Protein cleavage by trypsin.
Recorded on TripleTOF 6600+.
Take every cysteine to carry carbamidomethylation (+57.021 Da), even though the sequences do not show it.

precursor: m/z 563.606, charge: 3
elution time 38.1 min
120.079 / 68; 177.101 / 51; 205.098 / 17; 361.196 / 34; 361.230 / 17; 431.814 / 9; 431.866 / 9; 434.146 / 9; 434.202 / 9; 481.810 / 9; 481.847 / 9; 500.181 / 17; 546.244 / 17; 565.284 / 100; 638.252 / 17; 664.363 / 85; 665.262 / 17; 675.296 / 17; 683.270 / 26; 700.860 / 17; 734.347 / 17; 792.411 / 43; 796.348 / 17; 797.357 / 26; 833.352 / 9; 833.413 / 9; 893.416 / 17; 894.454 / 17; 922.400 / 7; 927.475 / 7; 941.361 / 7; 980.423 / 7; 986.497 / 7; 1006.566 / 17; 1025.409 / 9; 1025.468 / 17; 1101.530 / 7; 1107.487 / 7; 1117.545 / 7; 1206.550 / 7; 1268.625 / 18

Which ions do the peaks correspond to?
361.196 (y2 +WR) | 565.284 (y4 +GF) | 664.363 (y5 +V) | 792.411 (y6 +Q) | 1006.566 (y8 +LT) | 1268.625 (y10 +DF) | 205.098 (b2 +GF) | 683.270 (b6) | 796.348 (b7 +L) | 1025.468 (b9 +TQ) | 734.347 (y12-NH3²⁺) | 665.262 (b6-H2O) | 1107.487 (b10-NH3) | 177.101 (a2) | 120.079 (imm F)

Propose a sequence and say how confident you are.
#1 GFSEDFLTQVGFWR [confident]